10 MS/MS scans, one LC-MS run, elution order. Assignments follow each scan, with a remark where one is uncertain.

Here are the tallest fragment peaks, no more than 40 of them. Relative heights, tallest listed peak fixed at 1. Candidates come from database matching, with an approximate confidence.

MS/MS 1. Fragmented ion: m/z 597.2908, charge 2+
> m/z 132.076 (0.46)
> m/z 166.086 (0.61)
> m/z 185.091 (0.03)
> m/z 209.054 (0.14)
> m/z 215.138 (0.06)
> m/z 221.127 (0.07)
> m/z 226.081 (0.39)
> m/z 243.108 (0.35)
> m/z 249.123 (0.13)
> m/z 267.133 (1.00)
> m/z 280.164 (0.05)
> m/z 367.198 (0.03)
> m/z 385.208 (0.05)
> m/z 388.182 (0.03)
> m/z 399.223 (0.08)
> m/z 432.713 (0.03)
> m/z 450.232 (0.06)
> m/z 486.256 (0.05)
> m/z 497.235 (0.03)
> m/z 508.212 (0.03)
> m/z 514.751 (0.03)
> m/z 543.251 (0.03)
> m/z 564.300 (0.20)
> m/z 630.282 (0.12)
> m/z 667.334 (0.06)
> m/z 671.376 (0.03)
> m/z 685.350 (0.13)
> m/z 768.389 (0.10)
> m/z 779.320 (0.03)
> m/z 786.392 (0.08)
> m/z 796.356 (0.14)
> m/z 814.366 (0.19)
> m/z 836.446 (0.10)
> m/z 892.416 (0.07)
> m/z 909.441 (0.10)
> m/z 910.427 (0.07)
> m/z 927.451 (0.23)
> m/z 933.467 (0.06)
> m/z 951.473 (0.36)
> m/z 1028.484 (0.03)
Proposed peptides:
* NQN(deam)GKSPSITF, confident
Mods: deamidation on N3
Measured neutral mass: 1192.567 Da
Matched peaks: y1 166.086, y2 267.133, y5 564.300, y8 836.446, y9 951.473, b2 243.108, b5 543.251, b6 630.282, b8 814.366, b9 927.451, b10(2+) 514.751, y2-H2O 249.123, y9-H2O 933.467, b2-NH3 226.081, b8-H2O 796.356, b9-H2O 909.441, b9-NH3 910.427, int(SP) 185.091, int(IT) 215.138, int(SPSI) 385.208, int(N(deam)GKS) 388.182, int(PSIT) 399.223

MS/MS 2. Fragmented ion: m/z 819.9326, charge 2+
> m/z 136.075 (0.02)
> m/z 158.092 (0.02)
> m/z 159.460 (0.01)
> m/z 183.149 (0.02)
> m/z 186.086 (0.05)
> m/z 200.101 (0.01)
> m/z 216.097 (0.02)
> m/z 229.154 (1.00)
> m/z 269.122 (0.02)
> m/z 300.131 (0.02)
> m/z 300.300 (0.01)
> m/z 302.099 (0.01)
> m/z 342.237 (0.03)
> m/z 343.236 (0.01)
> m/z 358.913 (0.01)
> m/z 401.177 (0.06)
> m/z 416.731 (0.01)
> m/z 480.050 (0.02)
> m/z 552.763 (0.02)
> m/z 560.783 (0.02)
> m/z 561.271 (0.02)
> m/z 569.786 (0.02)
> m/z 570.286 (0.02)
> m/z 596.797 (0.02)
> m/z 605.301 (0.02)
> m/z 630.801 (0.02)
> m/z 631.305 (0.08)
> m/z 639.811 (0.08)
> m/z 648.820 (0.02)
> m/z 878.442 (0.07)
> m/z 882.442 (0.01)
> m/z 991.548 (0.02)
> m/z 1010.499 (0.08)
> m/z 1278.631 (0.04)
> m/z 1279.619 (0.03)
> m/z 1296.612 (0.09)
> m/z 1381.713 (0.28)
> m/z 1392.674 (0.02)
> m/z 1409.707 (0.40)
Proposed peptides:
* GKTHPMC(cam)NLVASLPL isolated at M+1, likely
Measured neutral mass: 1637.851 Da (M+1 peak)
Matched peaks: y2 229.154, y3 342.237, b10(2+) 569.786, b11(2+) 605.301, b12 1296.612, b12(2+) 648.820, b13 1409.707, b10-H2O(2+) 560.783, b10-NH3(2+) 561.271, b12-H2O 1278.631, b12-H2O(2+) 639.811, b13-NH3 1392.674, a13 1381.713, b10(2+) iso1 570.286

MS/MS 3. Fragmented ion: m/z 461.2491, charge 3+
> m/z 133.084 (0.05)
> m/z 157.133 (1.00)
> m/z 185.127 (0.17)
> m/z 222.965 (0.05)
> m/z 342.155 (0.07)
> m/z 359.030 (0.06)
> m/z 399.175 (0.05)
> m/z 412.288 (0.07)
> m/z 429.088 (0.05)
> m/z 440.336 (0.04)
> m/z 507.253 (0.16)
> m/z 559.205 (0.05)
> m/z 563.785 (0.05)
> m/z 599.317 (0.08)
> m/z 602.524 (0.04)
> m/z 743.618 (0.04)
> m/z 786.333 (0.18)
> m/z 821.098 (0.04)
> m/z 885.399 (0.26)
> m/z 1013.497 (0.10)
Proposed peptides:
* ALAIKVNLC(cam)GHW, confident
Mods: carbamidomethylation on C9
Measured neutral mass: 1380.725 Da
Matched peaks: y2 342.155, y3 399.175, y4 559.205, y6 786.333, y7 885.399, y8 1013.497, y8(2+) 507.253, y9(2+) 563.785, y10(2+) 599.317, b2 185.127, a2 157.133, int(AIKV) 412.288

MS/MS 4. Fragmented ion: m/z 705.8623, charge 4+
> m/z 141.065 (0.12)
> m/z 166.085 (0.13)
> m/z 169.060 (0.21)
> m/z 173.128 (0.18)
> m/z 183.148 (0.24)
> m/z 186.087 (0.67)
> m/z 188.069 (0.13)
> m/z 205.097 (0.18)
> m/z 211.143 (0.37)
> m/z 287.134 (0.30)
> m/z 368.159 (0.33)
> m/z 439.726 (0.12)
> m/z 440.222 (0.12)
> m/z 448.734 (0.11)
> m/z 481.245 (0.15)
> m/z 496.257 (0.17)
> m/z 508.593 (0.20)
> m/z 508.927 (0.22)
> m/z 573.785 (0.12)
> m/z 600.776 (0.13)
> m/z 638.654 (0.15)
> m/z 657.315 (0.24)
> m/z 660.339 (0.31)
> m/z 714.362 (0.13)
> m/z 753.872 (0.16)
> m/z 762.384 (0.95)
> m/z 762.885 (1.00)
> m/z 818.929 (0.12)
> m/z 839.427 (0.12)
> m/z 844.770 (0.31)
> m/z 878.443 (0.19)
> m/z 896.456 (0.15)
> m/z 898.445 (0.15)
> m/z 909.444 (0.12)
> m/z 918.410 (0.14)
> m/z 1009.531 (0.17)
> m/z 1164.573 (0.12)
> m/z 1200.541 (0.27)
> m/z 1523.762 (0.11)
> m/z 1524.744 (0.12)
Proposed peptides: no confident match
Measured neutral mass: 2819.420 Da

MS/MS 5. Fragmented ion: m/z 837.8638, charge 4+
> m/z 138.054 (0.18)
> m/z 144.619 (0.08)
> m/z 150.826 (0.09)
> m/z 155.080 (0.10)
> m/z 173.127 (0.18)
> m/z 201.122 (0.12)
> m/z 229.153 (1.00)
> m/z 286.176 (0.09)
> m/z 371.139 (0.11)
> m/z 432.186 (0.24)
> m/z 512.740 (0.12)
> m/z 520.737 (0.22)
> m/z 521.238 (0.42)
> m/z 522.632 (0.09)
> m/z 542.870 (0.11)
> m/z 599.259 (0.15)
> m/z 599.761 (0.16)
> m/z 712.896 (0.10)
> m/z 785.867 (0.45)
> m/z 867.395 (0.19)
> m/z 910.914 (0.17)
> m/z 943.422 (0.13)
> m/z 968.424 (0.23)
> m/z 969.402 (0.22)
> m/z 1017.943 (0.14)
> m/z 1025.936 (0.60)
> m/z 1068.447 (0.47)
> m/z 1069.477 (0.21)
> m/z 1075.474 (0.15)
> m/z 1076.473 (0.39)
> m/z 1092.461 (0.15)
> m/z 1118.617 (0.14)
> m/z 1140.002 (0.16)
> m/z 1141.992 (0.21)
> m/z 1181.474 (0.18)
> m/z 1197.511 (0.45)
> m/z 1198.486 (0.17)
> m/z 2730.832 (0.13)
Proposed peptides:
* AM(ox)C(cam)VRYDGVEVDDSYC(cam)DALTRPEPVHEF isolated at M+2, probable
Mods: oxidation on M2, carbamidomethylation on C3 and carbamidomethylation on C16
Measured neutral mass: 3347.426 Da (M+2 peak)
Matched peaks: y3 432.186, y13(2+) 785.867, y14(2+) 867.395, y15(2+) 910.914, y16(2+) 968.424, y17(2+) 1025.936, y18(2+) 1075.474, y19(2+) 1140.002, y27(3+) 1092.461, b8 969.402, b9 1068.447, b10 1197.511, b10(2+) 599.259, b2-CH4SO 155.080, int(ALT) 286.176, b10(2+) iso1 599.761

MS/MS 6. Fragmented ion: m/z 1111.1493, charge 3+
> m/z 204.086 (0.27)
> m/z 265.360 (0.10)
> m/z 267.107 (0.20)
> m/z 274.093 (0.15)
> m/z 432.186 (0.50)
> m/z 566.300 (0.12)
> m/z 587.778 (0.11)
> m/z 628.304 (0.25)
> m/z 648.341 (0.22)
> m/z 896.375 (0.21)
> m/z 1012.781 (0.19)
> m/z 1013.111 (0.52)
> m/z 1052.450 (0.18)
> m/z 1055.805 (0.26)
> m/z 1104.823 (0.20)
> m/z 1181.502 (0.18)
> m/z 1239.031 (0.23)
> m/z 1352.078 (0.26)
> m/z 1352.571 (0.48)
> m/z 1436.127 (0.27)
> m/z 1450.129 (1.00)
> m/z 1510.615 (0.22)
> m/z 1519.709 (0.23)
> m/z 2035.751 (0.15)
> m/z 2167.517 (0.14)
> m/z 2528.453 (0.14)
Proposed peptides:
* AMC(cam)VRYDGVEVDDSYC(cam)DALTRPEPVHEF isolated at M+1, probable
Mods: carbamidomethylation on C3 and carbamidomethylation on C16
Measured neutral mass: 3330.426 Da (M+1 peak)
Matched peaks: y3 432.186, y5 628.304, y11(2+) 648.341, b7 896.375, b9 1052.450, b10 1181.502, b13 1510.615, b17 2035.751, b21(2+) 1239.031, b23(2+) 1352.078, b25(2+) 1450.129, precursor-H2O(3+) 1104.823, int(HE) 267.107, b23(2+) iso1 1352.571

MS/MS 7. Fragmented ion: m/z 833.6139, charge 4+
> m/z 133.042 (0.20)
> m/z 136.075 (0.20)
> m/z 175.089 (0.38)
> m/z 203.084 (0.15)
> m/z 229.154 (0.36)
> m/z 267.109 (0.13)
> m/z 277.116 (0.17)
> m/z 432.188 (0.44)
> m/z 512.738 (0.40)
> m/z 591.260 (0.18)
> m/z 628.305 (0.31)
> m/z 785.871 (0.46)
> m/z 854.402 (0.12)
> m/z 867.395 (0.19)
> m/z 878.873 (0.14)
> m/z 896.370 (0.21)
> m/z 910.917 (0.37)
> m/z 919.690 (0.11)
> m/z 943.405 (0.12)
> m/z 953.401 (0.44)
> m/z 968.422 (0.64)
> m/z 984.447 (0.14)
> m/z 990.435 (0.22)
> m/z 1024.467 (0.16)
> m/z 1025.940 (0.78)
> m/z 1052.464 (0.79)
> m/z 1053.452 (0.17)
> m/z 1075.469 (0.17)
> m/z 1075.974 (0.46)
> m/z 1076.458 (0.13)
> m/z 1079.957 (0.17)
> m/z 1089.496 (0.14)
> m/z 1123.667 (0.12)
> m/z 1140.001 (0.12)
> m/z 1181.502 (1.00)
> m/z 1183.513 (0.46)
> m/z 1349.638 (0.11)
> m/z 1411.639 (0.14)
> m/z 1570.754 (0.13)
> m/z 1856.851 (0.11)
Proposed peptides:
* AMC(cam)VRYDGVEVDDSYC(cam)DALTRPEPVHEF isolated at M+1, probable
Mods: carbamidomethylation on C3 and carbamidomethylation on C16
Measured neutral mass: 3330.426 Da (M+1 peak)
Matched peaks: y3 432.188, y5 628.305, y7 854.402, y13 1570.754, y13(2+) 785.871, y14(2+) 867.395, y15(2+) 910.917, y16(2+) 968.422, y17(2+) 1025.940, y18(2+) 1075.469, y19(2+) 1140.001, b2 203.084, b7 896.370, b8 953.401, b9 1052.464, b10 1181.502, b10(2+) 591.260, y2-H2O 277.116, a2 175.089, a9 1024.467, int(HE) 267.109, imm C(cam) 133.042, imm Y 136.075, y18(2+) iso1 1075.974

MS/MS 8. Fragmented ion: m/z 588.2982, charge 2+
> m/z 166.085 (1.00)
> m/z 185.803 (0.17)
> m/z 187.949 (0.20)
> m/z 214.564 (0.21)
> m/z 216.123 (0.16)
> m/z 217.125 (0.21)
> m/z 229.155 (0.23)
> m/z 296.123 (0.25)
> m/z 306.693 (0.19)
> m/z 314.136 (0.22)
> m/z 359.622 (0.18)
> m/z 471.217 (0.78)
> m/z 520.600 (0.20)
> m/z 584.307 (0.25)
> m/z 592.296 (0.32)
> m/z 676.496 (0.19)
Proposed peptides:
* LNENLPESIF, likely
Measured neutral mass: 1174.582 Da
Matched peaks: y1 166.085, y5 592.296, b4 471.217, b5 584.307, int(PES-H2O) 296.123, int(PES) 314.136

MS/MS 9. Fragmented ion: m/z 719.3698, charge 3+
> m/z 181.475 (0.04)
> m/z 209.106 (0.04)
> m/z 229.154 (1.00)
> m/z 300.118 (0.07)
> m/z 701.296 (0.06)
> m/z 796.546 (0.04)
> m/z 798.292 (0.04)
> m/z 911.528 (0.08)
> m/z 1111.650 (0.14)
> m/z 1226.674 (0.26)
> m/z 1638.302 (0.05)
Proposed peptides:
* VDNTVRIISLDPSDC(cam)LQPL isolated at M+1, possible
Measured neutral mass: 2155.088 Da (M+1 peak)
Matched peaks: y2 229.154, b8 911.528, b10 1111.650, b11 1226.674, int(DPS) 300.118, int(PSDC(cam)LQ) 701.296

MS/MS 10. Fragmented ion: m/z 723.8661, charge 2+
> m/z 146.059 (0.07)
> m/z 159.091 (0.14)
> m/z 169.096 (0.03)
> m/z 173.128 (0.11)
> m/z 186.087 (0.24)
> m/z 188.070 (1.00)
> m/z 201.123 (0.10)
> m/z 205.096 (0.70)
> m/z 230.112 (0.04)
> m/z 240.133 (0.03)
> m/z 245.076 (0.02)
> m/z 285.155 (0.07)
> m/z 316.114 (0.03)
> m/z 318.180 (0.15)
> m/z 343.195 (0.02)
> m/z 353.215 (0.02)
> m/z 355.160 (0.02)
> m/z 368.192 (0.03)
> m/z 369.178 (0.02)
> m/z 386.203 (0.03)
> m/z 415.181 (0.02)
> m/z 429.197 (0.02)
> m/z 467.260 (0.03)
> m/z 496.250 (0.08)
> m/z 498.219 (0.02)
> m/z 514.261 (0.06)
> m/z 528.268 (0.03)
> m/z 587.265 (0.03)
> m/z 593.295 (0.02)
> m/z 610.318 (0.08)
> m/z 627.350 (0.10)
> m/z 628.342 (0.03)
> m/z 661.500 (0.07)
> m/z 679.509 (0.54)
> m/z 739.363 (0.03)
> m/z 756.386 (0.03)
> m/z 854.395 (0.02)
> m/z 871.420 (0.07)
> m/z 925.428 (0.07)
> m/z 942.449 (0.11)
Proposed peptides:
* ANVTQIEDAVSLW isolated at M+1, confident
Mods: none
Measured neutral mass: 1445.718 Da (M+1 peak)
Matched peaks: y1 205.096, y2 318.180, b2 186.087, b3 285.155, b4 386.203, b5 514.261, b6 627.350, b7 756.386, b8 871.420, b9 942.449, b4-H2O 368.192, b4-NH3 369.178, b5-H2O 496.250, b6-NH3 610.318, b7-NH3 739.363, b8-NH3 854.395, b9-NH3 925.428, int(VT-CO) 173.128, int(VT) 201.123, int(TQ) 230.112, int(ED) 245.076, int(EDA) 316.114, int(TQI) 343.195, int(EDAV) 415.181, int(IEDA) 429.197, imm W 159.091

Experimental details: The specimen is from Mus musculus. The study maps glycan modifications on the thrombospondin type 1 repeats of ADAMTSL2, including O-fucosylation, glucose-fucose elongation, C-mannosylation and N-glycosylation. Recombinant mouse ADAMTSL2 (wild type or the geleophysic dysplasia mutant S641L) was expressed in HEK293T cells, purified and digested with trypsin or chymotrypsin for glycopeptide mass spectrometry. Sample details: strain: HEK293T (expression host); material: purified recombinant ADAMTSL2-Myc-6xHis protein. Digestion: chymotrypsin. Mass spectrometer Q Exactive, fragmentation HCD.